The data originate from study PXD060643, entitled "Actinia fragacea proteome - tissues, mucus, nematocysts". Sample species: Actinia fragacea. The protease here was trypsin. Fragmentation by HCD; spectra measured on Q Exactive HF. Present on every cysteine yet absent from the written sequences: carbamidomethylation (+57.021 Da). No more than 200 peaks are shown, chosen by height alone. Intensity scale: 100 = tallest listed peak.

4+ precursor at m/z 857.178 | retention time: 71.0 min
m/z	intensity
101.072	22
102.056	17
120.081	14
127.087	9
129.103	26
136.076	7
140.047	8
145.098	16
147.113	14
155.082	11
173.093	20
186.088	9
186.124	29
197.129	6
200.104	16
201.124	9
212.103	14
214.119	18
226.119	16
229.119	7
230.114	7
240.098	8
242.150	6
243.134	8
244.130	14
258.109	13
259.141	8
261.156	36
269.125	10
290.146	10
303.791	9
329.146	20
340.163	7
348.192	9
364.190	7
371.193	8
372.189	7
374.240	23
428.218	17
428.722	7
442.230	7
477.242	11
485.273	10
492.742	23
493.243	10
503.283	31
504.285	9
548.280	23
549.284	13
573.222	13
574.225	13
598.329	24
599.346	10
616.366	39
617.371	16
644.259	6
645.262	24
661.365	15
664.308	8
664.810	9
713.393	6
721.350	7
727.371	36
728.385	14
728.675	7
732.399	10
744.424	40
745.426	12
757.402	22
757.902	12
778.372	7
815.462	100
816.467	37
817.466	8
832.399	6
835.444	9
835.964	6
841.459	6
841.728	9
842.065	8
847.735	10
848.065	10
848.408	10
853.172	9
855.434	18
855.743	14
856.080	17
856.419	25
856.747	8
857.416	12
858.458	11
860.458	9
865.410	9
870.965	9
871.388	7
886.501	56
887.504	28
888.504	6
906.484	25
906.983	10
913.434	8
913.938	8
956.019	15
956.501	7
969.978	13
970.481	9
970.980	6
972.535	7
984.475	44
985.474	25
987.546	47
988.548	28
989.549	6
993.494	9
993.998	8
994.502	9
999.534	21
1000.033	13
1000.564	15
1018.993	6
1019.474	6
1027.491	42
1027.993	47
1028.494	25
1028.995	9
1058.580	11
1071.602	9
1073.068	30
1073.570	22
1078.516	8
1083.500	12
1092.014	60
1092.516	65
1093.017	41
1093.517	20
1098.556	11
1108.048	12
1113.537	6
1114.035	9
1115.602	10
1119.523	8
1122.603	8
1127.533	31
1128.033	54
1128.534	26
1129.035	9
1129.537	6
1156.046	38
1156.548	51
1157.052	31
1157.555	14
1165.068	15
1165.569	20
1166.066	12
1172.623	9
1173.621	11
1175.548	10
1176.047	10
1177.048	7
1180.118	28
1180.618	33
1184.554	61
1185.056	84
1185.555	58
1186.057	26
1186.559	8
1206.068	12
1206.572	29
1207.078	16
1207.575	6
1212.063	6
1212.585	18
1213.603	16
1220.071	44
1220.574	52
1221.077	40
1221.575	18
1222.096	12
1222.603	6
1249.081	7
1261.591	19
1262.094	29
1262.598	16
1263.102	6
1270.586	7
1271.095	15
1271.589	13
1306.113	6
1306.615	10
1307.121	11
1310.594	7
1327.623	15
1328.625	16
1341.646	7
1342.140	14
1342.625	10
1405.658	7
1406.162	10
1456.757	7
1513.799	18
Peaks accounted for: 101.072 (Q immonium) | 102.056 (E immonium) | 129.103 (y1-H2O) | 145.098 (internal AT-CO) | 147.113 (y1) | 155.082 (internal AT-H2O) | 173.093 (internal AT) | 186.088 (internal AGG) | 200.104 (internal AQ) | 201.124 (internal LD-CO) | 212.103 (internal GAT-H2O) | 229.119 (internal LD) | 230.114 (internal GAT) | 240.098 (internal QE-H2O) | 242.150 (internal QL) | 243.134 (internal EL) | 244.130 (y2-NH3) | 258.109 (internal QE) | 261.156 (y2) | 364.190 (b6++) | 371.193 (internal QEL) | 372.189 (internal TAAQ) | 374.240 (y3) | 428.218 (b7++) | 428.722 (b7++ M+1) | 442.230 (internal AQLE) | 485.273 (y4-H2O) | 492.742 (b8++) | 493.243 (b8++ M+1) | 503.283 (y4) | 504.285 (y4 M+1) | 598.329 (b5) | 599.346 (y5-NH3) | 616.366 (y5) | 617.371 (y5 M+1) | 664.308 (b11++) | 664.810 (b11++ M+1) | 727.371 (b6) | 744.424 (y6) | 745.426 (y6 M+1) | 815.462 (y7) | 816.467 (y7 M+1) | 817.466 (y7 M+2) | 855.434 (b7) | 886.501 (y8) | 887.504 (y8 M+1) | 888.504 (y8 M+2) | 913.434 (b15++) | 913.938 (b15++ M+1) | 969.978 (b16++) | 970.481 (b16++ M+1) | 970.980 (b16++ M+2) | 984.475 (b8) | 985.474 (b8 M+1) | 987.546 (y9) | 988.548 (y9 M+1) | 989.549 (y9 M+2) | 993.494 (y19++) | 993.998 (y19++ M+1) | 994.502 (y19++ M+2) | 1027.491 (b17++) | 1027.993 (b17++ M+1) | 1028.494 (b17++ M+2) | 1028.995 (b17++ M+3) | 1058.580 (y10) | 1083.500 (b18-NH3++) | 1092.014 (b18++) | 1092.516 (b18++ M+1) | 1093.017 (b18++ M+2) | 1093.517 (b18++ M+3) | 1098.556 (y21-H2O++) | 1115.602 (y11) | 1127.533 (b19++) | 1128.033 (b19++ M+1) | 1128.534 (b19++ M+2) | 1129.035 (b19++ M+3) | 1156.046 (b20++) | 1156.548 (b20++ M+1) | 1157.052 (b20++ M+2) | 1157.555 (b20++ M+3) | 1165.068 (y22++) | 1165.569 (y22++ M+1) | 1166.066 (y22++ M+2) | 1172.623 (y12) | 1173.621 (y12 M+1) | 1175.548 (b21-H2O++) | 1176.047 (b21-H2O++ M+1) | 1184.554 (b21++) | 1185.056 (b21++ M+1) | 1185.555 (b21++ M+2) | 1186.057 (b21++ M+3) | 1212.585 (b10) | 1220.071 (b22++) | 1220.574 (b22++ M+1) | 1221.077 (b22++ M+2) | 1221.575 (b22++ M+3) | 1261.591 (b23-H2O++) | 1262.094 (b23-H2O++ M+1) | 1262.598 (b23-H2O++ M+2) | 1263.102 (b23-H2O++ M+3) | 1270.586 (b23++) | 1271.095 (b23++ M+1) | 1271.589 (b23++ M+2) | 1306.113 (b24++) | 1306.615 (b24++ M+1) | 1307.121 (b24++ M+2) | 1310.594 (b11-NH3) | 1327.623 (b11) | 1328.625 (b11 M+1) | 1341.646 (b25++) | 1342.140 (b25++ M+1) | 1405.658 (b26++) | 1406.162 (b26++ M+1)
Peptide call: ARQELEQELDDLNDRLDEAGGATAAQLELNK (firm)
Modifications: none | Theoretical neutral mass: 3424.6706 Da | Explained intensity: 70% | Bonds covered: 24 of 30 | From protein: Myosin heavy chain, striated muscle-like isoform X1 (LOC116299520, A0A6P8IE54) | Location: 1125-1155